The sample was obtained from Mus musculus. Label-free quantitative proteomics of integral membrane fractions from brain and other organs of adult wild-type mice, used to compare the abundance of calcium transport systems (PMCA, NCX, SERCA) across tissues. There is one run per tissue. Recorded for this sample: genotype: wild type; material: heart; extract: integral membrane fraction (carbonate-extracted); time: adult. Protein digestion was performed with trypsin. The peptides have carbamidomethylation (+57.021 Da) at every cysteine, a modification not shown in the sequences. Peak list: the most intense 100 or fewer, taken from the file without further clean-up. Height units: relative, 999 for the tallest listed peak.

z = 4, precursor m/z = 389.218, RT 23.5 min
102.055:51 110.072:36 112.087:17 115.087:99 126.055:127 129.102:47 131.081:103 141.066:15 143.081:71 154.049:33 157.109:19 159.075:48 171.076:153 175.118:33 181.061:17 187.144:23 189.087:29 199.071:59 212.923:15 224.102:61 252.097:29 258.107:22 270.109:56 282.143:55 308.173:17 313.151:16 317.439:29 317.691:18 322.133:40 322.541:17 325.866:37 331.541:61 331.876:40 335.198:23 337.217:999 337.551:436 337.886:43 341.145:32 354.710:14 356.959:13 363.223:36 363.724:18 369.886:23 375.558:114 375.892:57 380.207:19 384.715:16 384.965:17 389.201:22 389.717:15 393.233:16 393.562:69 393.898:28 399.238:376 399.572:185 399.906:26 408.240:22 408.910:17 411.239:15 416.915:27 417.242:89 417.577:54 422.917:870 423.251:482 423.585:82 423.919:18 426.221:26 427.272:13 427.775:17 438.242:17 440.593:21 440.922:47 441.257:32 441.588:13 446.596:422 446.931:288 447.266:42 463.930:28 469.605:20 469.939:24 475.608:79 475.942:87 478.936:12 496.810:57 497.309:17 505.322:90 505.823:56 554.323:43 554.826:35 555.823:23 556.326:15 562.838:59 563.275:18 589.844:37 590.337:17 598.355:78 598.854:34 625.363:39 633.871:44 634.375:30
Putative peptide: ESAAADKRPTVRPR (confidence 0.99)
Elemental formula: C64H112N24O21; Matched intensity: 79%; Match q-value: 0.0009; Source protein: NADH dehydrogenase [ubiquinone] iron-sulfur protein 3, mitochondrial (Ndufs3, Q9DCT2); Residues: 36-49; Organism: Mus musculus; Precursor neutral mass: 1552.843 Da; Order not fixed by the main ion series: K7-R8, P9-P13
Fragment ions: y1 (175.12); y6++ (363.22); y8++ (505.32); y8+++ (337.22); y9++ (562.84); y9+++ (375.56); y10++ (598.36); y10+++ (399.24); y11++ (633.87); y11+++ (422.92); y11++++ (317.44); y12+++ (446.60); y12++++ (335.20); y13+++ (475.61); y13++++ (356.96); y1-H2O (157.11); y6-NH3++ (354.71); y8-NH3++ (496.81); y9-NH3++ (554.32); y10-NH3++ (589.84); y11-NH3++ (625.36); b2-H2O (199.07); b3-H2O (270.11); b4-H2O (341.15); a1 (102.06); a2 (189.09); precursor-H2O++++ (384.72); precursor-NH3++++ (384.97); AA-CO internal (115.09); SA-CO internal (131.08); SA-H2O internal (141.07); AA internal (143.08); SA internal (159.08); AAD internal (258.11); imm(R-NH3) (112.09); y11++++ isotope (317.69); y8+++ isotope (337.55); y8+++ 2nd isotope (337.89); y6++ isotope (363.72); y9+++ isotope (375.89); y10+++ isotope (399.57); y10+++ 2nd isotope (399.91); y11+++ isotope (423.25); y11+++ 2nd isotope (423.59); y11+++ 3rd isotope (423.92); y12+++ isotope (446.93); y12+++ 2nd isotope (447.27); y13+++ isotope (475.94); y8-NH3++ isotope (497.31); y8++ isotope (505.82); y9-NH3++ isotope (554.83); y10++ isotope (598.85); y11++ isotope (634.38)